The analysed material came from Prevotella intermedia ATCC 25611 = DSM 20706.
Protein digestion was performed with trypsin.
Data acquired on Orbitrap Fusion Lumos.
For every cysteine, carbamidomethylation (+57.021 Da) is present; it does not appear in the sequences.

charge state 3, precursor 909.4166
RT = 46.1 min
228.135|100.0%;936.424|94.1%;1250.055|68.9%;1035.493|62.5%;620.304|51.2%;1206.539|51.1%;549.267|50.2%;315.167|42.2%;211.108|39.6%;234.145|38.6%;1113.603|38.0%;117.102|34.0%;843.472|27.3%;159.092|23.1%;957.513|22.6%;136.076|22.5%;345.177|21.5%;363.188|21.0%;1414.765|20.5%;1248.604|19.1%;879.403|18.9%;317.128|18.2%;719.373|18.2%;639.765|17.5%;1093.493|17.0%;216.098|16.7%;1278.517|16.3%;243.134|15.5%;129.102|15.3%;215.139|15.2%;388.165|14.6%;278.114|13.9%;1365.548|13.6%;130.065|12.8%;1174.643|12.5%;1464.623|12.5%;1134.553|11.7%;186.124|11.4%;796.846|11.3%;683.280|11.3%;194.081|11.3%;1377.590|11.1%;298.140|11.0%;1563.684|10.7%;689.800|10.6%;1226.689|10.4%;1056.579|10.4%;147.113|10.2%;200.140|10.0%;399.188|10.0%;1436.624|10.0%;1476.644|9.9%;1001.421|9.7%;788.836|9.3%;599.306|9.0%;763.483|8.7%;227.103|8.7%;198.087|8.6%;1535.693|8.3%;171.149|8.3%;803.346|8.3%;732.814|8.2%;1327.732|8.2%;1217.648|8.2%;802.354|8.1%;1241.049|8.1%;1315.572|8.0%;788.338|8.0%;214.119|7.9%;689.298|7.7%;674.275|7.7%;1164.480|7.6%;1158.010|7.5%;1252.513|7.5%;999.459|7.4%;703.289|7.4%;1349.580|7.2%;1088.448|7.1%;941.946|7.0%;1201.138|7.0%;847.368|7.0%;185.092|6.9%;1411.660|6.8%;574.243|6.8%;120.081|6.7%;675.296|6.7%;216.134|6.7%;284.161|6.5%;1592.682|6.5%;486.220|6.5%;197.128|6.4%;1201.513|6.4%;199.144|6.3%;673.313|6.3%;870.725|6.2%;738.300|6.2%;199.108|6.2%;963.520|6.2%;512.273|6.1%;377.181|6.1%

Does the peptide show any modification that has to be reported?
Negative.

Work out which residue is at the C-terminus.
K = lysine.

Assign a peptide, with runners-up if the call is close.
1. VQSPEGMDREWYNVVGCVAWESK (99%)

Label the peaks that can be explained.
y1-H2O at 129.102; Imm-Y at 136.076; y1 at 147.113; Imm-W at 159.092; int. VV-CO at 171.149; int. SP at 185.092; int. NV-CO at 186.124; int. QS-H2O at 198.087; int. PE-CO at 199.108; int. VV at 199.144; a2 at 200.140; b2-NH3 at 211.108; int. NV at 214.119; int. QS at 216.098; y2-H2O at 216.134; int. PE at 227.103; b2 at 228.135; y2 at 234.145; int. YN at 278.114; b3-NH3 at 298.140; b3 at 315.167; int. VGC at 317.128; y3-H2O at 345.177; y3 at 363.188; int. YNV at 377.181; int. GCVA at 388.165; y4 at 549.267; y5 at 620.304; y6 at 719.373; b13-NH3 2+ at 788.338; b13-NH3 2+ M+1 at 788.836; b13 2+ at 796.846; y7 at 879.403; y8 at 936.424; y15 2+ at 941.946; y16 2+ at 999.459; y9 at 1035.493; y18 2+ at 1093.493; y10 at 1134.553; y19 2+ at 1158.010; y20 2+ at 1206.539; y21-H2O 2+ at 1241.049; y11 at 1248.604; y21 2+ at 1250.055; b11 at 1315.572; y12 at 1411.660; b13 at 1592.682

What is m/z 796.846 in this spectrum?
m/z 796.846 is identified as b13 2+, representing the first 13 residues (VQSPEGMDREWYN), charge 2+.

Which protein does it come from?
Cell surface protein (CUC04_01265, A0A2G9IEI3), residues 72 to 94 (not unique: other genes encoding it, 2).